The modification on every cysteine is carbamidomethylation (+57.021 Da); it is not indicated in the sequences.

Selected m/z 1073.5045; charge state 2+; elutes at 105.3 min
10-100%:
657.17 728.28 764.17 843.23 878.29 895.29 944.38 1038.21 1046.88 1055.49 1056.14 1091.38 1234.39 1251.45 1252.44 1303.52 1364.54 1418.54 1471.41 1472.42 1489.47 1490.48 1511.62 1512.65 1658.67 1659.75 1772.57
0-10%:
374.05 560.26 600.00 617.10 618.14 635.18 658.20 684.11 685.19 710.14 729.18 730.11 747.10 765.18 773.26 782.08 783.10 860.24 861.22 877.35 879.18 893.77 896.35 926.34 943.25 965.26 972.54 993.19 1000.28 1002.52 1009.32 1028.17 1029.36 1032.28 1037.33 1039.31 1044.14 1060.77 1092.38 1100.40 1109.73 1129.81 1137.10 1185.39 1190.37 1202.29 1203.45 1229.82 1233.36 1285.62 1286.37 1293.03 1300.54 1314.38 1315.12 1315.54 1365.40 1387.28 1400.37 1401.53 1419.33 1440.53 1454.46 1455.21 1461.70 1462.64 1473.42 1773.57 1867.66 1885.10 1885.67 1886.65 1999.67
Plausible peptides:
#1 SANSQFFICFTDAPWLNK 0.99
Modifications: only the fixed ones
Error: -2.1 ppm
Bonds covered: 14 of 17
Observed mass: 2144.994 Da
Cleavage: one end was not made by the enzyme
Interpreted peaks:
- y3, 374.05
- y4, 560.26
- b6-H2O, 617.10
- b6, 635.18
- y5, 657.17
- y5 iso1, 658.20
- y6, 728.28
- y6 iso1, 729.18
- b7-H2O, 764.17
- b7, 782.08
- y7, 843.23
- b8-H2O, 877.35
- b8-NH3, 878.29
- b8-NH3 iso1, 879.18
- y14++, 893.77
- b8, 895.29
- b8 iso1, 896.35
- y8-H2O, 926.34
- y8, 944.38
- b9-H2O, 1037.33
- b9-NH3, 1038.21
- b9-NH3 iso1, 1039.31
- b9, 1055.49
- y9, 1091.38
- y9 iso1, 1092.38
- b10-NH3, 1185.39
- b10, 1202.29
- b10 iso1, 1203.45
- y10-H2O, 1233.36
- y10-NH3, 1234.39
- y10, 1251.45
- y10 iso1, 1252.44
- b11, 1303.52
- y11, 1364.54
- y11 iso1, 1365.40
- b12, 1418.54
- b13-H2O, 1471.41
- b13-H2O iso1, 1472.42
- b13, 1489.47
- b13 iso1, 1490.48
- y12, 1511.62
- y12 iso1, 1512.65
- y13, 1658.67
- y13 iso1, 1659.75
- b15, 1772.57
- b15 iso1, 1773.57
- b16-H2O, 1867.66
- b16, 1885.67
- b16 iso1, 1886.65
- b17, 1999.67

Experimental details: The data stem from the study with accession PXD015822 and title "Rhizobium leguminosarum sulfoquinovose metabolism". The biological material was derived from Rhizobium cf. leguminosarum. Whole-cell lysates in SDS buffer, acetone precipitation, urea/thiourea resuspension, TCEP reduction, chloroacetamide alkylation, overnight trypsin digestion, C18 StageTip cleanup; label-free DDA on LTQ Orbitrap Elite. Digestion protease: trypsin. Spectra from LTQ Orbitrap Elite, fragmentation method CID. Fragment tolerance: 0.5 m/z.